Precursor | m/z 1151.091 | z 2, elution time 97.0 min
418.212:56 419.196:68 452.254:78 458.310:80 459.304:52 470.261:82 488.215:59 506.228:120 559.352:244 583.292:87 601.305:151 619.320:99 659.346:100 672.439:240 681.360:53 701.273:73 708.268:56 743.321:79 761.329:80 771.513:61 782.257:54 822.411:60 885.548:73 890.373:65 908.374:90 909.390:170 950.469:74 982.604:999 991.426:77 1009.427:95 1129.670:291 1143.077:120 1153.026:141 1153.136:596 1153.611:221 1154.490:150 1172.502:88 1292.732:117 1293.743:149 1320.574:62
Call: SLAM(+15.99)SLC(+57.02)ETYFPNVLTGLIR (confidence 99%)
Mods: oxidation on M4 and carbamidomethylation on C7
Elemental formula: C102H165N25O31S2
Explained intensity: 61%
Bonds covered: 12 of 19
Measured neutral mass: 2300.167 Da
Residues the ladder does not order: S1-M4, C7-E8, G17-R20
Ions assigned: 419.196 is b4 | 458.310 is y4 | 488.215 is b5-18 | 506.228 is b5 | 559.352 is y5 | 601.305 is b6-18 | 619.320 is b6 | 672.439 is y6 | 761.329 is b7-18 | 771.513 is y7 | 885.548 is y8 | 890.373 is b8-18 | 908.374 is b8 | 982.604 is y9 | 991.426 is b9-18 | 1009.427 is b9 | 1129.670 is y10 | 1154.490 is b10-18 | 1172.502 is b10 | 1292.732 is y11 | 1293.743 is y11 isotope

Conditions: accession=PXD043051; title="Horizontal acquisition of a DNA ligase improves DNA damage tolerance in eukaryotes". Derived from Adineta vaga. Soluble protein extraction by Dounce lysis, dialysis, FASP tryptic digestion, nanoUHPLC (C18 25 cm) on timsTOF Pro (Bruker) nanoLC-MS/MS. Enzyme: trypsin. Instrument for these spectra: timsTOF Pro.